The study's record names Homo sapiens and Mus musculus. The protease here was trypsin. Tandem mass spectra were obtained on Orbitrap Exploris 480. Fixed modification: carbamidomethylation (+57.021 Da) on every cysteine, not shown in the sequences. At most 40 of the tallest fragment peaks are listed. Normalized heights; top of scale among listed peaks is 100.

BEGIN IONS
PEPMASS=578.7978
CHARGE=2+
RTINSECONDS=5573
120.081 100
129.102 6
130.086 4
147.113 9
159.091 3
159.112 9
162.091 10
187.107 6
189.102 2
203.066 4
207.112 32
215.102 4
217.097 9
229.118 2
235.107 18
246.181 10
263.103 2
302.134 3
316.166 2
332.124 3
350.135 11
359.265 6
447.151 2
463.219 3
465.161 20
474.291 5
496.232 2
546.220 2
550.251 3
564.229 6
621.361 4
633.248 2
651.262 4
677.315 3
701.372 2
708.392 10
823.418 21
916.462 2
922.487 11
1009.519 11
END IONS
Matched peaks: 147.11 is y1 +K; 246.18 is y2 +V; 359.27 is y3 +I; 474.29 is y4 +D; 621.36 is y5 +F; 708.39 is y6 +S; 823.42 is y7 +D; 922.49 is y8 +V; 1009.52 is y9 +S; 235.11 is b2 +FS; 129.10 is y1-H2O; 130.09 is y1-NH3; 217.10 is b2-H2O; 316.17 is b3-H2O; 207.11 is a2; 159.11 is int(SV-CO); 187.11 is int(SV); 203.07 is int(DS); 215.10 is int(VD); 229.12 is int(DI); 263.10 is int(FD); 302.13 is int(SVD); 332.12 is int(DSF-H2O); 350.14 is int(DSF); 463.22 is int(SFDI); 465.16 is int(DSFD); 120.08 is Imm-F
Likeliest peptide: FSVDSFDIVK
Conf.: very strong, 99%
PTMs: none | Error: -0.1 ppm | Intensity explained: 88% | Bond coverage: 9 of 9 | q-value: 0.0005 | Source protein: Syndetin (VPS50, Q96JG6) | Organism: Homo sapiens | Neutral mass: 1155.581 Da | Residues the ladder does not order: none